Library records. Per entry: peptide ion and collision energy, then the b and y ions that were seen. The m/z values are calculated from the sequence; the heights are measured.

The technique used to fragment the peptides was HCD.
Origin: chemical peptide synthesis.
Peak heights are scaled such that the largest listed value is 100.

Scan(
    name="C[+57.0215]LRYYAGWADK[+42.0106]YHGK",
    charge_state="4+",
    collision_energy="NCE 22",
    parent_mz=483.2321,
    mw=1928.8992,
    data={147.113: (3, "y1+"), 204.134: (8, "y2+"), 274.122: (1, "b2+"), 337.685: (10, "y5++"), 341.193: (6, "y3+"), 349.507: (7, "y8+++"), 368.514: (8, "y9+++"), 378.679: (19, "b5++"), 392.193: (8, "y10+++"), 395.198: (11, "y6++"), 414.197: (28, "b6++"), 430.223: (5, "b3+"), 430.717: (49, "y7++"), 442.708: (5, "b7++"), 504.257: (9, "y4+"), 523.756: (29, "y8++"), 535.747: (6, "b8++"), 552.267: (100, "y9++"), 552.935: (21, "y13+++"), 571.266: (3, "b9++"), 587.786: (56, "y10++"), 590.630: (8, "y14+++"), 593.286: (12, "b4+"), 628.779: (2, "b10++"), 669.317: (5, "y11++"), 674.362: (9, "y5+"), 756.350: (22, "b5+"), 789.389: (12, "y6+"), 827.387: (13, "b6+"), 860.426: (12, "y7+"), 884.408: (12, "b7+")}
)

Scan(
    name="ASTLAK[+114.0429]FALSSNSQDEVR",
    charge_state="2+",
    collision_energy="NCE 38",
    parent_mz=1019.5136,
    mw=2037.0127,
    data={159.076: (4, "b2+"), 175.119: (29, "y1+"), 260.124: (11, "b3+"), 274.187: (23, "y2+"), 373.208: (5, "b4+"), 403.230: (32, "y3+"), 444.245: (11, "b5+"), 518.257: (6, "y4+"), 686.383: (5, "b6+"), 733.348: (12, "y6+"), 847.390: (10, "y7+"), 934.422: (29, "y8+"), 1021.454: (61, "y9+"), 1134.539: (50, "y10+"), 1205.576: (69, "y11+"), 1352.644: (100, "y12+"), 1594.782: (13, "y13+"), 1665.819: (14, "y14+")}
)

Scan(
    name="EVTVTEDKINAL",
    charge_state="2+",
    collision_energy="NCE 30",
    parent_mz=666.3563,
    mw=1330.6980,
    data={132.102: (31, "y1+"), 203.139: (26, "y2+"), 229.118: (57, "b2+"), 317.182: (5, "y3+"), 330.166: (48, "b3+"), 429.234: (7, "b4+"), 430.266: (2, "y4+"), 452.243: (4, "y8++"), 530.282: (5, "b5+"), 558.361: (8, "y5+"), 659.325: (6, "b6+"), 673.388: (23, "y6+"), 802.430: (29, "y7+"), 902.447: (7, "b8+"), 903.478: (100, "y8+"), 1002.547: (18, "y9+"), 1015.531: (7, "b9+"), 1103.594: (25, "y10+"), 1129.573: (5, "b10+")}
)

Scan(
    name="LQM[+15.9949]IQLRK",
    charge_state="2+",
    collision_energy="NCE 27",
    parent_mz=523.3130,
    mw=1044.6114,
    data={147.113: (9, "y1+"), 242.150: (66, "b2+"), 303.214: (11, "y2+"), 389.185: (25, "b3+"), 402.742: (26, "y6++"), 416.298: (14, "y3+"), 450.260: (7, "b7++"), 466.771: (55, "y7++"), 502.269: (7, "b4+"), 544.357: (35, "y4+"), 630.328: (3, "b5+"), 657.441: (38, "y5+"), 743.412: (2, "b6+"), 804.476: (100, "y6+"), 899.513: (6, "b7+"), 932.535: (5, "y7+")}
)

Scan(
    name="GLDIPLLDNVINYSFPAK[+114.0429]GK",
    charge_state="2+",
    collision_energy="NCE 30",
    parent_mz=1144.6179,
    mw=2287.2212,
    data={171.113: (11, "b2+"), 204.134: (8, "y2+"), 286.140: (79, "b3+"), 399.224: (12, "b4+"), 446.272: (15, "y3+"), 496.277: (10, "b5+"), 517.309: (4, "y4+"), 609.361: (16, "b6+"), 614.362: (100, "y5+"), 722.445: (7, "b7+"), 761.430: (24, "y6+"), 837.472: (3, "b8+"), 840.441: (4, "y14++"), 848.462: (31, "y7+"), 945.510: (69, "y16++"), 1002.052: (8, "y17++"), 1011.526: (21, "y8+"), 1050.583: (11, "b10+"), 1125.569: (38, "y9+"), 1163.667: (2, "b11+"), 1238.653: (41, "y10+"), 1337.721: (7, "y11+"), 1451.764: (12, "y12+"), 1566.791: (17, "y13+"), 1679.875: (8, "y14+"), 1792.959: (3, "y15+"), 1890.012: (17, "y16+")}
)

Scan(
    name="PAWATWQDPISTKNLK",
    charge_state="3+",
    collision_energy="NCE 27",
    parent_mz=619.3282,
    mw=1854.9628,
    data={147.113: (13, "y1+"), 169.097: (41, "b2+"), 260.197: (3, "y2+"), 345.711: (6, "y6++"), 355.176: (22, "b3+"), 374.240: (6, "y3+"), 426.214: (27, "b4+"), 450.779: (100, "y8++"), 502.335: (5, "y4+"), 508.293: (13, "y9++"), 527.261: (22, "b5+"), 572.322: (5, "y10++"), 603.382: (10, "y5+"), 665.362: (17, "y11++"), 690.414: (57, "y6+"), 713.341: (13, "b6+"), 715.886: (33, "y12++"), 751.404: (40, "y13++"), 803.499: (13, "y7+"), 841.399: (5, "b7+"), 844.444: (67, "y14++"), 855.436: (3, "b15++"), 879.962: (27, "y15++"), 900.551: (59, "y8+"), 956.426: (40, "b8+"), 1015.578: (24, "y9+"), 1143.637: (6, "y10+")}
)

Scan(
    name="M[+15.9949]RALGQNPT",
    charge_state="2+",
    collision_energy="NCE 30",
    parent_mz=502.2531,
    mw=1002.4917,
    data={120.066: (17, "y1+"), 217.118: (100, "y2+"), 304.144: (1, "b2+"), 331.161: (8, "y3+"), 337.176: (3, "b6++"), 375.181: (2, "b3+"), 394.198: (5, "b7++"), 442.724: (2, "b8++"), 488.265: (11, "b4+"), 545.286: (6, "b5+"), 673.345: (27, "b6+"), 787.388: (65, "b7+")}
)

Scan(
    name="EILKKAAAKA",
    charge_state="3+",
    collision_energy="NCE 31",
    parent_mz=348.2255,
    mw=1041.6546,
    data={180.616: (3, "y4++"), 218.150: (61, "y2+"), 243.134: (9, "b2+"), 280.182: (14, "y6++"), 289.187: (47, "y3+"), 342.226: (100, "b6++"), 344.229: (53, "y7++"), 360.224: (68, "y4+"), 400.771: (59, "y8++"), 413.263: (13, "b8++"), 431.261: (64, "y5+"), 457.313: (5, "y9++"), 477.311: (47, "b9++"), 559.356: (65, "y6+"), 687.451: (16, "y7+"), 825.519: (2, "b8+")}
)

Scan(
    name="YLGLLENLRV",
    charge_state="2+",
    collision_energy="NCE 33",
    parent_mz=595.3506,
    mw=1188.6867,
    data={274.187: (2, "y2+"), 277.155: (18, "b2+"), 334.176: (24, "b3+"), 372.224: (1, "y6++"), 387.271: (2, "y3+"), 447.260: (3, "b4+"), 501.314: (10, "y4+"), 630.357: (24, "y5+"), 743.441: (40, "y6+"), 856.525: (9, "y7+"), 913.547: (100, "y8+"), 1026.631: (10, "y9+")}
)

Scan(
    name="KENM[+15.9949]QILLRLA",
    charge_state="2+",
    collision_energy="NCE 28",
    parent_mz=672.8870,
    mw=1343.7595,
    data={203.139: (8, "y2+"), 258.145: (21, "b2+"), 359.240: (67, "y3+"), 372.188: (19, "b3+"), 472.324: (55, "y4+"), 571.821: (88, "b9++"), 585.408: (100, "y5+"), 628.363: (64, "b10++"), 647.282: (11, "b5+"), 698.492: (61, "y6+"), 760.366: (20, "b6+"), 826.551: (53, "y7+"), 873.450: (24, "b7+"), 973.586: (20, "y8+"), 986.534: (15, "b8+"), 1087.629: (55, "y9+"), 1216.672: (35, "y10+")}
)

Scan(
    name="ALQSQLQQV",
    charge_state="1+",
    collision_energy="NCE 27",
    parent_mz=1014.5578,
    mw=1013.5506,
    data={185.128: (3, "b2+"), 246.145: (14, "y2+"), 313.187: (28, "b3+"), 374.203: (19, "y3+"), 400.219: (19, "b4+"), 487.287: (13, "y4+"), 528.278: (54, "b5+"), 615.346: (11, "y5+"), 641.362: (100, "b6+"), 702.378: (12, "y6+"), 769.420: (49, "b7+"), 830.437: (11, "y7+"), 897.479: (49, "b8+")}
)

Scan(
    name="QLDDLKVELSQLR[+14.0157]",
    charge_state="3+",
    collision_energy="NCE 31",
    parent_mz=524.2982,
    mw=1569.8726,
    data={189.135: (12, "y1+"), 242.150: (6, "b2+"), 259.158: (6, "y4++"), 302.219: (18, "y2+"), 315.700: (5, "y5++"), 430.277: (27, "y3+"), 493.803: (26, "y8++"), 517.309: (100, "y4+"), 550.345: (27, "y9++"), 571.309: (7, "b10++"), 607.859: (18, "y10++"), 630.393: (69, "y5+"), 665.372: (49, "y11++"), 721.914: (12, "y12++"), 759.436: (71, "y6+"), 858.504: (59, "y7+"), 986.599: (8, "y8+")}
)

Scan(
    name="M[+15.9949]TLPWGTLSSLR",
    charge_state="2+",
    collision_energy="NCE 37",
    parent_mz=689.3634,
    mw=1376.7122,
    data={175.119: (11, "y1+"), 249.090: (58, "b2+"), 288.203: (2, "y2+"), 362.174: (15, "b3+"), 375.235: (2, "y3+"), 462.267: (5, "y4+"), 508.780: (5, "y9++"), 575.351: (5, "y5+"), 676.399: (5, "y6+"), 733.420: (29, "y7+"), 919.500: (17, "y8+"), 1016.552: (100, "y9+"), 1129.636: (7, "y10+"), 1230.684: (1, "y11+")}
)

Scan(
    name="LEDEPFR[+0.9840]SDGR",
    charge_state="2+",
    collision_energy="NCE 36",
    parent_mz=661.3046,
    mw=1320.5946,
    data={175.119: (8, "y1+"), 232.140: (100, "y2+"), 243.134: (61, "b2+"), 347.167: (20, "y3+"), 358.161: (62, "b3+"), 418.206: (16, "y7++"), 434.199: (59, "y4+"), 487.203: (5, "b4+"), 574.249: (17, "b10++"), 591.284: (10, "y5+"), 738.353: (12, "y6+"), 835.406: (63, "y7+"), 964.448: (6, "y8+"), 1079.475: (9, "y9+"), 1147.490: (3, "b10+"), 1208.518: (2, "y10+")}
)